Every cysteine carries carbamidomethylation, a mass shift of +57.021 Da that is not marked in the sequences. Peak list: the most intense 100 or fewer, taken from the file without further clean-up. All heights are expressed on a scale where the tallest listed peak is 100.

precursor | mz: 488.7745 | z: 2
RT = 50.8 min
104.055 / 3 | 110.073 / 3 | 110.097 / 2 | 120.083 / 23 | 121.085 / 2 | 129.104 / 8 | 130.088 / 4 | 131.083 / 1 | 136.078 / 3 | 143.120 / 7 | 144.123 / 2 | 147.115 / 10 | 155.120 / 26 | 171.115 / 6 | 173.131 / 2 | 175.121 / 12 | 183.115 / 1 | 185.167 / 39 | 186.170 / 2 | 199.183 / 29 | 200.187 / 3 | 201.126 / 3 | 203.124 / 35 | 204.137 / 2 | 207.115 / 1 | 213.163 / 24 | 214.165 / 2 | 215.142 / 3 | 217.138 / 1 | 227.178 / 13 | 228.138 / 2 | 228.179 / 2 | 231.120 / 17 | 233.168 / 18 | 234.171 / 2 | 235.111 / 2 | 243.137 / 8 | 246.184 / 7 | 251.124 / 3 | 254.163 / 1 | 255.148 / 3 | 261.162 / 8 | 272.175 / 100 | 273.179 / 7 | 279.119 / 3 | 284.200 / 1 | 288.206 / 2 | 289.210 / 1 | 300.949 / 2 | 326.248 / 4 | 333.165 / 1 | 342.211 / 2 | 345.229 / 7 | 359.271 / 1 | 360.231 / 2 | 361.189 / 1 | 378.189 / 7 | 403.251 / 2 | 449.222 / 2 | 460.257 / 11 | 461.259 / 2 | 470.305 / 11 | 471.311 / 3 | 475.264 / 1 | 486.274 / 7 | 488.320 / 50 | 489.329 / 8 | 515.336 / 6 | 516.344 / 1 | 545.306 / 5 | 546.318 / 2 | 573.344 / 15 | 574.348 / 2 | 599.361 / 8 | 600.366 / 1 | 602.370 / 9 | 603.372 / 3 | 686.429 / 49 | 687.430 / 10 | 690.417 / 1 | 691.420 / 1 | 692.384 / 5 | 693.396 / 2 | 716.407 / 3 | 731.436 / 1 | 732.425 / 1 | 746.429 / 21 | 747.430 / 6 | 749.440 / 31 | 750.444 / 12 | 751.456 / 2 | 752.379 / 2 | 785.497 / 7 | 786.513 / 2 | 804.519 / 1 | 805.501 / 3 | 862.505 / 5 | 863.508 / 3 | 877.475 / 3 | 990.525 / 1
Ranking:
1. VMFIVDPR (confidence 0.99)
PTMs: none
Theoretical neutral mass: 975.5212 Da
Bond coverage: 6 of 7
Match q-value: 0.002
Specificity: one end was not made by the enzyme
Stretches of unproven order: V5-D6
Fragment ions: 272.175 y2, 203.124 a2, 120.083 immonium F, 746.429 y6, 231.120 b2, 175.121 y1, 599.361 y5, 486.274 y4, 273.179 y2 M+1, 378.189 b3, 747.430 y6 M+1, 104.055 immonium M, 877.475 y7, 255.148 y2-NH3, 121.085 immonium F M+1, 360.231 internal FIV, 475.264 internal FIVD, 600.366 y5 M+1, 254.163 y2-H2O

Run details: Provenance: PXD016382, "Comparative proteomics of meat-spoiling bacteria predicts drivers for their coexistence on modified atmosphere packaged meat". Sample conditions: material: bacterial cells; medium: meat simulation medium; time: exponential growth phase. Peptides were generated by digestion with trypsin. Acquisition details: instrument Q Exactive HF-X, fragmentation HCD.